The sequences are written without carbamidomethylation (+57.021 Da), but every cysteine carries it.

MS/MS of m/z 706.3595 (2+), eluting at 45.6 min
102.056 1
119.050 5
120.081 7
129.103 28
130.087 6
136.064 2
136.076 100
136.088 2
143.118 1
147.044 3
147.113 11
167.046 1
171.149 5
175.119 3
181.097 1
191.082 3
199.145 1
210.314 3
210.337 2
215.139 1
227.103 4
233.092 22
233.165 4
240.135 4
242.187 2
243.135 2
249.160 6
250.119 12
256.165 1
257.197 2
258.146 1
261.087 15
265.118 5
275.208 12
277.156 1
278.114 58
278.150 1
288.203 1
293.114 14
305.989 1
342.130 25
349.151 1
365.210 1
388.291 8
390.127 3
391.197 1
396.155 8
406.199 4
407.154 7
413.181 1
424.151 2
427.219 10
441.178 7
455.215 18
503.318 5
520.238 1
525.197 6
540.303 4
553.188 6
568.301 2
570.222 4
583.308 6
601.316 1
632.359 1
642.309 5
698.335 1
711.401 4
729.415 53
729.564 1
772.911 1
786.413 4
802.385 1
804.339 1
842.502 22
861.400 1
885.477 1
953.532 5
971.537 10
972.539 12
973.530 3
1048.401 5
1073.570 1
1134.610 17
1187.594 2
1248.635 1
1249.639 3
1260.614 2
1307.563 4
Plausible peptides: {"YNYELPEDIKK": "almost certain, 99%"}
Explained intensity: 76%; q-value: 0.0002; Species: Clostridioides difficile; Precursor neutral mass: 1410.704 Da; Residues whose order the peaks leave open: none
Marked peaks: 102.056 immonium E, 129.103 y1-H2O, 130.087 y1-NH3, 136.076 immonium Y, 147.113 y1, 215.139 int(EL-CO), 227.103 int(PE), 242.187 int(IK), 243.135 int(EL), 250.119 a2, 257.197 y2-H2O, 261.087 b2-NH3, 265.118 int(YE-CO), 275.208 y2, 278.114 b2, 293.114 int(YE), 342.130 int(PED), 365.210 y6(2+), 388.291 y3, 406.199 int(YEL), 407.154 int(NYE), 413.181 a3, 424.151 b3-NH3, 441.178 b3, 455.215 int(LPED), 503.318 y4, 520.238 int(NYEL), 553.188 b4-NH3, 570.222 b4, 583.308 int(PEDIK), 632.359 y5, 711.401 y6-H2O, 729.415 y6, 842.502 y7, 953.532 y8-H2O, 971.537 y8, 972.539 y8 isotope, 1134.610 y9, 1248.635 y10

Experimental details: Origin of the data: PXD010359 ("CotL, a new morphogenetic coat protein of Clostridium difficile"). Biological source: Clostridioides difficile 630. The protease here was trypsin. Instrument = Q Exactive HF; fragmentation = HCD.